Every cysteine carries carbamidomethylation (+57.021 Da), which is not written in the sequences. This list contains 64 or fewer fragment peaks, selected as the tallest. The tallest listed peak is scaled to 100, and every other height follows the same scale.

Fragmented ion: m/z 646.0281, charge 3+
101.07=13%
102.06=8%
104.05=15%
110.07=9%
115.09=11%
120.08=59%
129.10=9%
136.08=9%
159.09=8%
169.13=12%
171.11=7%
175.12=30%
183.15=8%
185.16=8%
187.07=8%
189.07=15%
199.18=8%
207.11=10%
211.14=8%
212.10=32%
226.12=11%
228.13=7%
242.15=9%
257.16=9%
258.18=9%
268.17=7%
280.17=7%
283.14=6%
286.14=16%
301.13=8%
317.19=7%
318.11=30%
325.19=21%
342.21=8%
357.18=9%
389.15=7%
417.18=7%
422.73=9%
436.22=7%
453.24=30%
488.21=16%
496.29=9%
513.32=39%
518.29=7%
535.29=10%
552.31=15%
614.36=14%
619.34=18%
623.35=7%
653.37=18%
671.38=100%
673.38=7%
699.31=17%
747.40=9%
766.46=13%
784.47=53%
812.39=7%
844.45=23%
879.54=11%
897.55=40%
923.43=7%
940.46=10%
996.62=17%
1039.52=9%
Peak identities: 671.38 y7 | 784.47 y8 | 897.55 y9 | 513.32 y5 | 212.10 int PN | 175.12 y1 | 318.11 b3 | 453.24 int PNLQ | 325.19 int PNL | 653.37 y7-H2O | 699.31 b7 | 996.62 y10 | 488.21 b5 | 286.14 int GEV | 104.05 immonium M | 189.07 b2 | 552.31 int PNLQV | 614.36 y6 | 101.07 immonium Q | 766.46 y8-H2O | 879.54 y9-H2O | 940.46 b9 | 242.15 int LQ | 1039.52 b10 | 257.16 y5 2+ | 496.29 y5-NH3 | 357.18 int GEVA | 102.06 immonium E | 187.07 int GE | 228.13 int NL | 268.17 int VAP | 417.18 b4 | 317.19 y3 | 812.39 b8 | 171.11 int VA | 923.43 b9-NH3 | 283.14 int APN
Proposed sequence: MGEVAPNLQVILGTPVAAR
Match probability: 99%
Not ruled out: n/a
Formula: C85H146N24O25S | Theoretical neutral mass: 1935.0612 Da | Precursor error: +0.7 ppm | Explained intensity: 69% | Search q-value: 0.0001 | From protein: Nucleolar protein 56 (NCU06943, Q7S0H3) | Protein positions: 299-317 | Neutral mass: 1935.062 Da | Residues whose order the peaks leave open: M1-G2, P6-N7, P15-V16

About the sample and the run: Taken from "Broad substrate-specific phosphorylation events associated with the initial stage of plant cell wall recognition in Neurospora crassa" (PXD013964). The sample was sourced from Neurospora crassa. Recorded for this sample: strain: FGSC 2489; genotype: wild type; medium: Vogel's salts, pre-grown on 2% sucrose; treatment: glucomannodextrins; dose: 2 mM; time: 2 minute. Cleaved with trypsin. The mass spectrometer used for acquisition was Q Exactive.